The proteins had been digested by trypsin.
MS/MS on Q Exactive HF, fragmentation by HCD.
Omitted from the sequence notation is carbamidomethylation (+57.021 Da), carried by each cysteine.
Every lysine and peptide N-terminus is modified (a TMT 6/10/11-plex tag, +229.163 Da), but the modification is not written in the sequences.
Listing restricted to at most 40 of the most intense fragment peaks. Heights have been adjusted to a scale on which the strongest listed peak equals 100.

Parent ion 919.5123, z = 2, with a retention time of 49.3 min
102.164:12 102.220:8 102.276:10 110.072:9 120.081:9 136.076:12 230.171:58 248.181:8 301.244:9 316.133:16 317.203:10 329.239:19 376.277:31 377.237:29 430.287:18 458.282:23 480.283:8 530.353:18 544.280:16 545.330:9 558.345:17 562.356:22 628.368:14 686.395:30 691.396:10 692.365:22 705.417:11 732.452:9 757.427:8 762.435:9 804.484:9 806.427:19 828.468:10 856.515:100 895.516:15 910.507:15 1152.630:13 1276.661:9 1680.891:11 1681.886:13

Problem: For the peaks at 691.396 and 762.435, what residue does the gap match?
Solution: The step is 71.039; alanine (A) has residue mass 71.037 and matches it.

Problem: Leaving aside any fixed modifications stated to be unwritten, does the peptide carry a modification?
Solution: No, none.

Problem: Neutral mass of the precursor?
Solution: That works out to 1837.010 Da: (m/z − 1.00728) × 2.

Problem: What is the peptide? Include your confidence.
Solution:
1) VELDAATFAEWK - 0.99

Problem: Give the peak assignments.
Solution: 120.081 (immonium F), 230.171 (tag ion), 301.244 (a_1+), 329.239 (b_1+), 376.277 (y_1+), 430.287 (a_2+), 458.282 (b_2+), 545.330 (y_2-NH3+), 562.356 (y_2+), 686.395 (b_4+), 691.396 (y_3+), 757.427 (b_5+), 762.435 (y_4+), 828.468 (b_6+), 910.507 (prec-H2O++), 1152.630 (y_8+), 1276.661 (b_10+)